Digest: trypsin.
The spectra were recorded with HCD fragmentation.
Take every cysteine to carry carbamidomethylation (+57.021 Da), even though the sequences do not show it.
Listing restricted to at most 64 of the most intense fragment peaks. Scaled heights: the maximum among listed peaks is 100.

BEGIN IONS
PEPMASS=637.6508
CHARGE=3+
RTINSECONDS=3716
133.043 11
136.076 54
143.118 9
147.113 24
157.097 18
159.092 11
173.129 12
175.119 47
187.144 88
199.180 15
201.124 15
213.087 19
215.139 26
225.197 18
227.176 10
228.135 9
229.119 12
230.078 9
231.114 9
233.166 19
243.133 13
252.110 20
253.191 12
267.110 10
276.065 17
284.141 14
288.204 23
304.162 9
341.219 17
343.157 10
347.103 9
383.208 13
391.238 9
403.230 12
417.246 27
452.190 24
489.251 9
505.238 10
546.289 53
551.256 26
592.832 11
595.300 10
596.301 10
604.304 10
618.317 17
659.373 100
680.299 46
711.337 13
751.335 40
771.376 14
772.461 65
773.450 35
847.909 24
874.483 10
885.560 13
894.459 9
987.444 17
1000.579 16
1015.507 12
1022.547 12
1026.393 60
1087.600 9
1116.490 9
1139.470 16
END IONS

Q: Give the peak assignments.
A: 175.12 = y1, 304.16 = y2, 417.25 = y3, 546.29 = y4, 659.37 = y5, 772.46 = y6, 1000.58 = y8, 252.11 = b2, 452.19 = b4, 551.26 = b5, 680.30 = b6, 751.34 = b7, 1026.39 = b9, 1139.47 = b10, 199.18 = internal LL-CO, 201.12 = internal EV-CO, 215.14 = internal IE-CO, 227.18 = internal LL, 229.12 = internal EV, 243.13 = internal IE, 276.07 = internal CD, 347.10 = internal ACD, 133.04 = imm C(cam)

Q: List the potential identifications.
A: HNAEVEACDLLIEIER
Estimated probability: 99%